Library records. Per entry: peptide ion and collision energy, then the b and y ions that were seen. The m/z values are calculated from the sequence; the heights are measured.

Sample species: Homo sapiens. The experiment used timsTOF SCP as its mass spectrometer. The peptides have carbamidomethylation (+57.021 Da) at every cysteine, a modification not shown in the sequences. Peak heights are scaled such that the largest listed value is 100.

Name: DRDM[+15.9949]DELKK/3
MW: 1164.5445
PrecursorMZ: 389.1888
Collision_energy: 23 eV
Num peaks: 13
267.602 67 b4²⁺
272.135 49 b2
275.208 88 y2
387.162 76 b3
388.292 36 y3
389.637 73 b6²⁺
390.202 100 y6²⁺
517.334 42 y4
534.198 61 b4
632.361 30 y5
649.225 47 b5
778.267 25 b6
891.351 48 b7

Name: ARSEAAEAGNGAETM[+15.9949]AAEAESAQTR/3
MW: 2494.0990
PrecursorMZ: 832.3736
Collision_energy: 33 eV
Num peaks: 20
404.225 54 y3
475.262 85 y4
507.734 95 b11²⁺
515.257 63 b5
562.294 80 y5
590.767 66 y11²⁺
607.773 68 b13²⁺
658.297 91 b14²⁺
691.337 41 y6
715.337 75 b7
731.815 100 b15²⁺
762.374 50 y7
767.334 56 b16²⁺
802.852 50 b17²⁺
855.373 56 y17²⁺
891.417 45 y8
957.438 33 b10
962.454 16 y9
1033.491 53 y10
1180.526 54 y11

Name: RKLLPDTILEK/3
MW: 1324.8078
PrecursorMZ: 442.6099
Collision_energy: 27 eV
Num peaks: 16
276.155 43 y2
285.203 58 b2
362.229 66 b6²⁺
389.239 54 y3
398.287 79 b3
408.229 94 y7²⁺
412.753 78 b7²⁺
469.295 100 b8²⁺
502.324 79 y4
511.371 69 b4
603.371 51 y5
718.398 39 y6
723.451 41 b6
815.451 71 y7
824.499 41 b7
937.583 41 b8

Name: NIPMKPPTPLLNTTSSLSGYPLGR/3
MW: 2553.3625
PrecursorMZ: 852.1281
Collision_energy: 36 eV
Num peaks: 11
442.277 43 y4
605.341 60 y5
662.362 83 y6
749.394 58 y7
778.428 36 b7
838.454 100 y16²⁺
862.478 43 y8
1036.542 69 y10
1057.054 60 b20²⁺
1164.125 66 y22²⁺
1202.697 66 b11

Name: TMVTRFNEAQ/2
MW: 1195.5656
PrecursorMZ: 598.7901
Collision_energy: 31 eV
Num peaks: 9
233.095 100 b2
347.156 95 y3
433.212 59 b4
764.369 61 y6
850.424 83 b7
865.416 74 y7
964.485 84 y8
979.467 57 b8
1050.504 66 b9

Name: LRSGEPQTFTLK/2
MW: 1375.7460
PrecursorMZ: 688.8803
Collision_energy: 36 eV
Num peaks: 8
260.197 99 y2
361.245 57 y3
508.313 100 y4
543.289 61 b5
609.361 24 y5
640.341 20 b6
768.400 46 b7
1020.536 54 y9